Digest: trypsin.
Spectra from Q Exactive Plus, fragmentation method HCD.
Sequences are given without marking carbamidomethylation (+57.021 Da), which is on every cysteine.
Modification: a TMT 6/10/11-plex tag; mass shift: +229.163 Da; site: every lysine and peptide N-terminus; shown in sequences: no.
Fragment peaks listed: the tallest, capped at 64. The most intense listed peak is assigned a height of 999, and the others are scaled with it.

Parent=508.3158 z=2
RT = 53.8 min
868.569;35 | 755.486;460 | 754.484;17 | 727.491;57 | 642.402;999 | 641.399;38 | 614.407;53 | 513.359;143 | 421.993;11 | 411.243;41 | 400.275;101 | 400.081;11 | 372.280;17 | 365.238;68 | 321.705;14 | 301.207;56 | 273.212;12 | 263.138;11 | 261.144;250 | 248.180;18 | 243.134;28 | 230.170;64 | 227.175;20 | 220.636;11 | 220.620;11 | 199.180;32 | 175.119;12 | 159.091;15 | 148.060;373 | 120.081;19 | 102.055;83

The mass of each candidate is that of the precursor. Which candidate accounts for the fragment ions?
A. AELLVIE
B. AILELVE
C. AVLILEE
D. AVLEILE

AVLEILE (D). b and y ions that find a matching peak: 5 for A, 3 for B, 5 for C and 8 for D.

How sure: high
Marked peaks: 102.055 [imm E]; 148.060 [y1+]; 199.180 [internal-IL-CO]; 227.175 [internal-IL]; 230.170 [whole tag]; 243.134 [y2-H2O+]; 261.144 [y2+]; 273.212 [a1+]; 301.207 [b1+]; 372.280 [a2+]; 400.275 [b2+]; 513.359 [b3+]; 614.407 [a4+]; 642.402 [b4+]; 727.491 [a5+]; 755.486 [b5+]; 868.569 [b6+]